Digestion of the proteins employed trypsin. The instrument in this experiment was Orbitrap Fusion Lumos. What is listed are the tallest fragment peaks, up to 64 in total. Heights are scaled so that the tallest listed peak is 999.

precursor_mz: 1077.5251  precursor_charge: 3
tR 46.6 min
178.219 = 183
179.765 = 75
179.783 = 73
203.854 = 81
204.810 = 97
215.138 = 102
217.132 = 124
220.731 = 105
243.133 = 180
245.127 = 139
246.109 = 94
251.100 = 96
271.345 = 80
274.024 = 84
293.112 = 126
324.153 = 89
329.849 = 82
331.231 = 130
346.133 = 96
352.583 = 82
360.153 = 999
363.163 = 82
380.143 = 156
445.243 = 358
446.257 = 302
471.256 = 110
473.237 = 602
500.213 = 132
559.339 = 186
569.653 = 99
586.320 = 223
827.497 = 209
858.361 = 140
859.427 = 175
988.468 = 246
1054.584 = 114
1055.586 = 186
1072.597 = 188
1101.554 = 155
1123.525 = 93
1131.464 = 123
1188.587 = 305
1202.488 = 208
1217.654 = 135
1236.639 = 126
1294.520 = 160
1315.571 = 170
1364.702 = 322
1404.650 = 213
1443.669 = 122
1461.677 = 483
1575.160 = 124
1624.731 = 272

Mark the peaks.
246.109: internal SAS; 331.231: y3; 360.153: internal PFD; 380.143: internal SYE; 446.257: y4; 473.237: internal LPFD; 559.339: y5; 586.320: internal PFDII; 827.497: b7; 859.427: y7; 988.468: y8; 1054.584: b10-18; 1072.597: b10; 1101.554: y9; 1188.587: y10; 1217.654: b11-18; 1364.702: b12; 1404.650: y12; 1443.669: y13-18; 1461.677: y13; 1624.731: y14

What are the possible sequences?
{"KLPFDIISASYELEYGTDSLEM(+15.99)H(+15.99)IDAIK": 0.90}

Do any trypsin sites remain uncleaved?
The missed-cleavage count is 1, with no cut after K1.